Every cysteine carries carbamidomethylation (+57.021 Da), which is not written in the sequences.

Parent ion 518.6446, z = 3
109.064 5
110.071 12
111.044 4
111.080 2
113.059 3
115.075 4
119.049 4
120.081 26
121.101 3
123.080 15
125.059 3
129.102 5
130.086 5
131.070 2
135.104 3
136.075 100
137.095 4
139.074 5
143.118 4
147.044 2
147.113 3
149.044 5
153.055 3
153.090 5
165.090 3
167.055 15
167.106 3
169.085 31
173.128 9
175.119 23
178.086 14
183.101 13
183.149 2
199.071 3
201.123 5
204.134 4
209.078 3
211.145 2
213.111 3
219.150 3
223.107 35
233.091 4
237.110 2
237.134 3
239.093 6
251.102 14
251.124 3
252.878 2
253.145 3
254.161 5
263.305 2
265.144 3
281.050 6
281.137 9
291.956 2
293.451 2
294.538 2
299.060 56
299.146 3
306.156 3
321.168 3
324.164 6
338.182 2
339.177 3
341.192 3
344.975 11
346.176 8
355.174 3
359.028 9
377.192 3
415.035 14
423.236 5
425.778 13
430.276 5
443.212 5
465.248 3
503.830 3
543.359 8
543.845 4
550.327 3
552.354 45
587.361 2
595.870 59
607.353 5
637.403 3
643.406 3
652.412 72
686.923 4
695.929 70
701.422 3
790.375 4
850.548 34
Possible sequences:
1. YSLSPRPPILAALR (prob. 99%)
Modifications: none | Molecular formula: C72H120N20O18 | Precursor error: +1.9 ppm | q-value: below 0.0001 | From protein: Ral guanine nucleotide dissociation stimulator-like 3 (Rgl3, Q3UYI5) | Protein positions: 470-483
Identified fragments: {"136.08": "Y immonium", "173.13": "internal SL-CO", "175.12": "y1", "183.15": "internal PI-CO", "201.12": "internal SL", "211.15": "internal PI", "223.11": "a2", "233.09": "b2-H2O", "251.10": "b2", "254.16": "internal PR", "341.19": "internal SPR", "346.18": "b3-H2O", "425.78": "y8^2", "430.28": "y4", "503.83": "y9^2", "543.36": "y5", "543.85": "y10-NH3^2", "552.35": "y10^2", "587.36": "y11-NH3^2", "595.87": "y11^2", "643.41": "y12-H2O^2", "652.41": "y12^2", "686.92": "y13-H2O^2", "695.93": "y13^2", "850.55": "y8"}

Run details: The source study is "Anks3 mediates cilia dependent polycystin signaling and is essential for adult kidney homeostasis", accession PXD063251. Sample origin: Mus musculus. The sample: strain: Pkd1 flox/flox; Pax8rtTA; TetOCre; material: primary kidney cell culture; extract: anti-Anks3 immunoprecipitate, 75 kDa gel band. Proteolysis: trypsin. These spectra were measured on Q Exactive Plus.